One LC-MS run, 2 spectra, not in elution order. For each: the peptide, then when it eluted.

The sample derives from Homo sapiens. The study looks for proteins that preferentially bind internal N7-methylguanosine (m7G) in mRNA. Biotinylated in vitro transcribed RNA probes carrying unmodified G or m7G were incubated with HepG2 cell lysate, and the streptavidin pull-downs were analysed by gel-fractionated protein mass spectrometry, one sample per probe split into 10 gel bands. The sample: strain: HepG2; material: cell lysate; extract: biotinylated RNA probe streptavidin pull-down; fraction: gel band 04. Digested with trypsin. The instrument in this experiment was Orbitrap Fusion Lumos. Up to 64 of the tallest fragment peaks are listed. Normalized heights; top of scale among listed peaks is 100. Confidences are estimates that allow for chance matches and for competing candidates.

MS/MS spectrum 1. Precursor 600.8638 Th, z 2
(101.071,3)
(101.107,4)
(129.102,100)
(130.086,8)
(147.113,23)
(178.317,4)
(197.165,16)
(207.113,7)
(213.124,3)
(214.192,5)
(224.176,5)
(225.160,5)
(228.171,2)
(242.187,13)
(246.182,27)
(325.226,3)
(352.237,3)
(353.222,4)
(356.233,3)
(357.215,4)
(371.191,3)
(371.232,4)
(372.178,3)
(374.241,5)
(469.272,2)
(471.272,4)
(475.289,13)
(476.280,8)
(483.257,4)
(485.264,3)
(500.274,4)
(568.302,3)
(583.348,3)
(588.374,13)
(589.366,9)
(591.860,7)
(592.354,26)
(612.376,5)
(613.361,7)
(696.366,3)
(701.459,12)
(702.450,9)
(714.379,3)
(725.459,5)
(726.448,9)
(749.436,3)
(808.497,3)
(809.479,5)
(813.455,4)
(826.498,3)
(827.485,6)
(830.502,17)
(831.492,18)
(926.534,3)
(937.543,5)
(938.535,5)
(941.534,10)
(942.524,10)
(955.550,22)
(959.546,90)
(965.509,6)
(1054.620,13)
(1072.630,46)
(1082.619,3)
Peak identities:
147.113: y1
246.182: y2
374.241: y3
475.289: y4
588.374: y5
701.459: y6
830.502: y7
959.546: y8
1072.630: y9
242.187: b2
371.232: b3
500.274: b4
613.361: b5
726.448: b6
827.485: b7
955.550: b8
1054.620: b9
129.102: y1-H2O
130.086: y1-NH3
228.171: y2-H2O
356.233: y3-H2O
357.215: y3-NH3
941.534: y8-H2O
942.524: y8-NH3
471.272: y8-H2O(2+)
224.176: b2-H2O
225.160: b2-NH3
353.222: b3-H2O
809.479: b7-H2O
937.543: b8-H2O
469.272: b8-H2O(2+)
101.107: a1
214.192: a2
591.860: parent-H2O(2+)
592.354: parent-NH3(2+)
372.178: int IQ[+0.9840]E
485.264: int IQ[+0.9840]EI
101.071: Imm-Q
Peptide candidates:
  KIQ[+0.9840]EILTQVK, secure, 98%
Recorded at 19.8 min

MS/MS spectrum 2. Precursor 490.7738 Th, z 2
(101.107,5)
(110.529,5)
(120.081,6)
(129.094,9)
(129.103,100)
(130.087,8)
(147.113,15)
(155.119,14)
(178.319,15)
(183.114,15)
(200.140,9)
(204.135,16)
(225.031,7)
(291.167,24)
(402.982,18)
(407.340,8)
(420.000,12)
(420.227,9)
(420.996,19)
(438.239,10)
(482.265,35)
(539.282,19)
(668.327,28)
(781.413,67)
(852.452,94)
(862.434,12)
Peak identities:
147.113: y1
204.135: y2
291.167: y3
438.239: y4
539.282: y5
668.327: y6
781.413: y7
852.452: y8
200.140: b2
129.103: y1-H2O
130.087: y1-NH3
420.227: y4-H2O
183.114: b2-NH3
101.107: a1
482.265: parent-NH3(2+)
120.081: Imm-F
Peptide candidates:
  KAIETFSGK, secure, 99%
Recorded at 14.0 min